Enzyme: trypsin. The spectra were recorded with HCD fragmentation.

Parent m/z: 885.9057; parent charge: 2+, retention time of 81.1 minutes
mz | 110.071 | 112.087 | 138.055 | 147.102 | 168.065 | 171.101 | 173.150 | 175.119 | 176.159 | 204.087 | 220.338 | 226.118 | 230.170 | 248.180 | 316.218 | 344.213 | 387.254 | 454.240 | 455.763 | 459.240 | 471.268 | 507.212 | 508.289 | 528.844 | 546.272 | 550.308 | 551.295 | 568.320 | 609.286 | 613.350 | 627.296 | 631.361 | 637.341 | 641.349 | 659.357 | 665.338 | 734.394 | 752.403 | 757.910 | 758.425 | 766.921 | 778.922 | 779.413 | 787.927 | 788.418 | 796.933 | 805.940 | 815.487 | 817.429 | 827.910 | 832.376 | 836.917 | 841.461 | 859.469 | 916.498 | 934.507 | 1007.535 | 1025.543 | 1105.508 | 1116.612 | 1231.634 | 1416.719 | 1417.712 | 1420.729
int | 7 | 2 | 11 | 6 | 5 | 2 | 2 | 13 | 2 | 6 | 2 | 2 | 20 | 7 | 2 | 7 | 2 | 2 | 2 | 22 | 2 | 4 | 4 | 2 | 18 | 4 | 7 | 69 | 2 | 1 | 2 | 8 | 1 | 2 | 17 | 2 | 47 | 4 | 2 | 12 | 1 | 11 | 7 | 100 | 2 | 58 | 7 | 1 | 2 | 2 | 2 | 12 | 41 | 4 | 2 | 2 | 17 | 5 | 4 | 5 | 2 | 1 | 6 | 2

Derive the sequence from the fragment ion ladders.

The 2+ precursor at m/z 885.9057 corresponds to a neutral mass of 1769.797 Da.

The y-ion series, read from the C-terminus, with a start of 19.018 (water plus a proton):
y1 175.119: +156.101 = R
y(n) 471.268: +296.149 = unidentified residues
y(n) 568.320: +97.052 = P
y(n) 832.376: +264.056 = unidentified residues
From the final y ion to the full peptide (MH+): 938.43 = unidentified residues

The b series goes from the N-terminus, and its starting value is a proton (1.007):
b1 344.213: +343.206 = N with the terminal +229.16
b2 459.240: +115.027 = D
b3 546.272: +87.032 = S
b4 659.357: +113.085 = L/I
b5 758.425: +99.068 = V

Joining the ladders at b 758.425 and y 832.376: 181.01 = T(+79.97)

These steps get as far as [+229.1629]-NDSLVT[+79.9663][264.056]P[296.149]R, leaving the gaps open. Any L could be I.

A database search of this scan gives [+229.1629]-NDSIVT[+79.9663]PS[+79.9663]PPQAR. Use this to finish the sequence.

264.056 Da is PS[+79.9663], whose residues add up to 264.051.
296.149 Da is PQA, whose residues add up to 296.148.
Total: 1769.795 Da calculated, 1769.797 Da from the precursor.

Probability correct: 99%
Fragment matches: imm. R-NH3 at 112.087, y1 at 175.119, internal PQ at 226.118, tag ion at 230.170, a1 at 316.218, b1 at 344.213, y4-NH3 at 454.240, b2 at 459.240, y4 at 471.268, b3 at 546.272, y5-NH3 at 551.295, y5 at 568.320, a4 at 631.361, y6-H3PO4 at 637.341, b4-H2O at 641.349, b4 at 659.357, y7-H3PO4 at 734.394, b5 at 758.425, y7 at 832.376, prec-H3PO4++ at 836.917, b6-H3PO4 at 841.461, b8-H3PO4 at 1105.508